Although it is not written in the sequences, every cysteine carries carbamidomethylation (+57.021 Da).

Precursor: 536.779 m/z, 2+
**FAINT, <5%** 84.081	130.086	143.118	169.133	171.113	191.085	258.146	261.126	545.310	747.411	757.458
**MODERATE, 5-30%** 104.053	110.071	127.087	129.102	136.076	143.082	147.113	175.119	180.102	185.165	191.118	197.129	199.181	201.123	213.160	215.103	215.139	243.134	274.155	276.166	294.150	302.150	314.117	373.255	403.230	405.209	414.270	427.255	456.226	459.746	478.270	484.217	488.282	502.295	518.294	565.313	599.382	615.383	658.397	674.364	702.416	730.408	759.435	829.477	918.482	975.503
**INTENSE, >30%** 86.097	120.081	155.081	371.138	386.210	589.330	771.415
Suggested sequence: [Gln->pyro-Glu]-QAMGLALETR
Match confidence: 90%
Modifications: cyclisation to pyroglutamate on the N-terminus
Calculated monoisotopic mass: 1071.5383 Da
Cleavages seen: 7 of 9
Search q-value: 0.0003
Observed mass: 1071.543 Da
Fragment ions: Imm-L/I = 86.097, Imm-M = 104.053, a2 = 155.081, y1 = 175.119, y2 = 276.166, b3 = 314.117, b4 = 371.138, y3 = 405.209, int(LALE) = 427.255, a5 = 456.226, b5 = 484.217, y4 = 518.294, y5 = 589.330, y6 = 702.416, y7 = 759.435

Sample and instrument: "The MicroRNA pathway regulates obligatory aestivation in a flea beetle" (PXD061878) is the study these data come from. The sample analysed here came from Psylliodes chrysocephalus. Sample conditions: material: whole body, adult females (pool of 4). Enzyme used for proteolysis: trypsin. Instrument and fragmentation method: Q Exactive, HCD.